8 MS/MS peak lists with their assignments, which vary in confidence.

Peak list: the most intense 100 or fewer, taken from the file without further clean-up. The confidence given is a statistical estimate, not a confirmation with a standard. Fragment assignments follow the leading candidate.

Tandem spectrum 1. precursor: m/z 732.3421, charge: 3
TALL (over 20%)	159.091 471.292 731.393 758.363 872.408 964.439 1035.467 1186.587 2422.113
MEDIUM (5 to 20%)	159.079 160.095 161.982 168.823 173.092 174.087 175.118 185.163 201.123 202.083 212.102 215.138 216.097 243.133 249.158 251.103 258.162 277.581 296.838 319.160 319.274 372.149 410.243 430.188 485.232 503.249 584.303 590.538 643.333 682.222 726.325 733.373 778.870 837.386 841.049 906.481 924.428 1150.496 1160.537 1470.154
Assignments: y4 (471.292); y6 +GD (643.333); y7 +N[Deamidated] (758.363); y8 +N (872.408); y9 +Y (1035.467); y10 +D (1150.496); b6 (503.249); b12 (1160.537); b5-H2O (372.149); b6-H2O (485.232); b7-H2O (584.303); prec-H2O^3 (726.325); int(GTG) (216.097); int(VNTD) (430.188)
Peptide call: SSGTGIVNTDIDYNN[Deamidated]GDPNIK
Assignment confidence: 90%

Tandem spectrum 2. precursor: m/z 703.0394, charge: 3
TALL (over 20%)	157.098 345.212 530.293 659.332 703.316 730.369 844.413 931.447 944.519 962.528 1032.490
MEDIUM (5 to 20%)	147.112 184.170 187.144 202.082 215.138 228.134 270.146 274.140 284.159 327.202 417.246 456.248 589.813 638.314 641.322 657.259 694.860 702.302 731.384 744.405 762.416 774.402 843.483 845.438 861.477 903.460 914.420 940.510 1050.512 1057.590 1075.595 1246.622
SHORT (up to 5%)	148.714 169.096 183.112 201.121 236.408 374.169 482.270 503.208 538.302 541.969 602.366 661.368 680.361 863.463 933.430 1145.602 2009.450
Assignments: y1 +K (147.112); y3 +PT (345.212); y5 +GQ (530.293); y6 +E (659.332); y7 +A (730.369); y8 +N (844.413); y9 +S (931.447); y10 +T (1032.490); y12 +TI (1246.622); b2 +VG (157.098); b3 +A (228.134); b6 +FTK[Carbamidomethyl] (661.368); b7 +T (762.416); b8 +V (861.477); b9 +T (962.528); b10 +I (1075.595); b10^2 (538.302); y3-H2O (327.202); y4-NH3 (456.248); y6-H2O (641.322); y9-NH3 (914.420); b7-H2O (744.405); b8-H2O (843.483); b9-H2O (944.519); b10-H2O (1057.590); b13-H2O^2 (680.361); int(TV-H2O) (183.112); int(TI-CO) (187.144); int(TV) (201.121); int(SN) (202.082); int(TI) (215.138)
Peptide call: VGAFTK[Carbamidomethyl]TVTITSNAEGQPTK
Assignment confidence: 70%

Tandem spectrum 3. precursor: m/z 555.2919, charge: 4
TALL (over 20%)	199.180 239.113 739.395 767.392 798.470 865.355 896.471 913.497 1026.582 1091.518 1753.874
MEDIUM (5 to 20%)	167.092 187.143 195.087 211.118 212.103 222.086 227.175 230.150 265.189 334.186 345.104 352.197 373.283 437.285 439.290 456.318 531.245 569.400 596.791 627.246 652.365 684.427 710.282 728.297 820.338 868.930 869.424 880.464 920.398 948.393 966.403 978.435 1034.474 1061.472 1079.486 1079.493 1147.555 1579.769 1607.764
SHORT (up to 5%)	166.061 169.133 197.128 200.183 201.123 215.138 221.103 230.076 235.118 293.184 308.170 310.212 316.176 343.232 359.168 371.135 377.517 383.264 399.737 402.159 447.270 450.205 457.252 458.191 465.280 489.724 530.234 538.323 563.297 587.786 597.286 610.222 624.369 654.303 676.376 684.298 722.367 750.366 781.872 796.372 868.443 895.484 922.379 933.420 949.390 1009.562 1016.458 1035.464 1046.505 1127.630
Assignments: none made
Peptide call: unknown

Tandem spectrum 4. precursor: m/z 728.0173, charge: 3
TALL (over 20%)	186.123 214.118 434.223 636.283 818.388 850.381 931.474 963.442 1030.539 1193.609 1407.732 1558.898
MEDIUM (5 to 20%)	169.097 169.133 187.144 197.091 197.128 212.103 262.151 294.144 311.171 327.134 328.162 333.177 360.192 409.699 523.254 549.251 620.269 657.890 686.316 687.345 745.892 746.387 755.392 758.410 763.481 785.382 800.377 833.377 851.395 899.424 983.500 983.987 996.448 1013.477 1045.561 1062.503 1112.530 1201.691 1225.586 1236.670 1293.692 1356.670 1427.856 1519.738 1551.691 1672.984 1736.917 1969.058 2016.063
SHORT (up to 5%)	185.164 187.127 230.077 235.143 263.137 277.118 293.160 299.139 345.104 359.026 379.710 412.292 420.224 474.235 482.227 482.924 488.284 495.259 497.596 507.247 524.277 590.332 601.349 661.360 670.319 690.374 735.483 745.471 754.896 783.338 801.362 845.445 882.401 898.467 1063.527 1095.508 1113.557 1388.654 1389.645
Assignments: none made
Peptide call: no reliable match

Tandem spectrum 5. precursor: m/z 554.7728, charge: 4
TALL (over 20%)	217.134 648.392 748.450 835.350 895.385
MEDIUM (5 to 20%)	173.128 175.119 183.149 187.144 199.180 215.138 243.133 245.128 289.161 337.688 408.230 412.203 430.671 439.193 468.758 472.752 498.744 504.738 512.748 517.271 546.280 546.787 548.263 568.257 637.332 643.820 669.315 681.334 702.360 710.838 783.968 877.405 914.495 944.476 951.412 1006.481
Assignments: y1 +R (175.119); y2 +N (289.161); y4 +DI (517.271); y7 +PQE[Cation:Al] (895.385); y8^2 +L (504.738); y18^3 (669.315); b6 (681.334); y7-H2O^2 (439.193); a2 (183.149)
Peptide call: IPFADHIAASNALPQEDINR + an aluminium ion in place of three protons (+23.958 Da) (site open)
Assignment confidence: 40%

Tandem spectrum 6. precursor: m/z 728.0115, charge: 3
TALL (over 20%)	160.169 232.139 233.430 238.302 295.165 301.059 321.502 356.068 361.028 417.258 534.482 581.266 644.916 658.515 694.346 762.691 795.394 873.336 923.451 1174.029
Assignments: y2 +GR (232.139); y5 +SFN[Deamidated] (581.266); y6 +L (694.346); y7 +T (795.394); y8 +Q (923.451)
Peptide call: QWFGQEDAPSLQTLSFN[Deamidated]GR
Assignment confidence: 90%

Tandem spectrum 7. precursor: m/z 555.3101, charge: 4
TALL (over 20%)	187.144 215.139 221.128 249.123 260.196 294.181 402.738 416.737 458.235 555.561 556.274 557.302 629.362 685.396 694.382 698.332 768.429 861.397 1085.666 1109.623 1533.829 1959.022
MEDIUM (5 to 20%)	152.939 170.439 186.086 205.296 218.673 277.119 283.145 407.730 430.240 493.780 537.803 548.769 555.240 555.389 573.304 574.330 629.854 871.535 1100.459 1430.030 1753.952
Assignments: y2 +IK (260.196); y3^2 +L (187.144); y12^2 (694.382); b11^2 (629.854); b17 (1959.022); b6-NH3 (685.396)
Peptide call: ALKFLQ[Deamidated]EGEKLDETELLIK
Assignment confidence: 60%

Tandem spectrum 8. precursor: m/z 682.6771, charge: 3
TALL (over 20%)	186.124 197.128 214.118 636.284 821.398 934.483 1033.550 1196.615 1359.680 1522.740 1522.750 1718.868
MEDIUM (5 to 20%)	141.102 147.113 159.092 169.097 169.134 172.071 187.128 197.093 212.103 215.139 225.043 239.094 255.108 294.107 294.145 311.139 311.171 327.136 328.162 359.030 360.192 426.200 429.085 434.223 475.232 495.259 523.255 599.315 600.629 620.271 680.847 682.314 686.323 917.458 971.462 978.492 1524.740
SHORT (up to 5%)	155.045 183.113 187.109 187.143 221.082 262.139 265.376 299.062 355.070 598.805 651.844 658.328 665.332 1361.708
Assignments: y1 +K (147.113); y4 +TGE (434.223); y6 +SD (636.284); y7 +K[Carbamidomethyl] (821.398); y8 +I (934.483); y9 +V (1033.550); y10 +Y (1196.615); y10^2 (598.805); y11 +Y (1359.680); y12 +Y (1522.740); y14 +PV (1718.868); b2 +NV (214.118); b3 +N (328.162); y8-NH3 (917.458); b2-NH3 (197.093); a2 (186.124); int(PV-CO) (169.134); int(PV) (197.128); int(NP) (212.103); int(VNP) (311.171); int(YY) (327.136); int(PVY) (360.192); int(VYY) (426.200); int(PVYY) (523.255); a2 isotope (187.128)
Peptide call: NVNPVYYYVIK[Carbamidomethyl]SDTGEK
Assignment confidence: 75%

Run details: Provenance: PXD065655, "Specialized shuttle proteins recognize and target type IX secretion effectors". Material from Flavobacterium johnsoniae was analysed. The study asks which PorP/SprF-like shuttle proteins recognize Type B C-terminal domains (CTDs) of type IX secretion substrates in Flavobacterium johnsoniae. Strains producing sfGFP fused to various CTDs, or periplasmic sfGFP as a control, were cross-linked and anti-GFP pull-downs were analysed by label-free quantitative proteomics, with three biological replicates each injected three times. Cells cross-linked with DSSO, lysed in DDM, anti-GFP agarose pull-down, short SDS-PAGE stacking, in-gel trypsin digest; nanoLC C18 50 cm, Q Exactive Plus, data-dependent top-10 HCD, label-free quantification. Enzyme: trypsin. Mass spectrometer used: Q Exactive Plus. These are deconvoluted peaks, so an ion of higher charge, the precursor included, can appear at its 1+ m/z.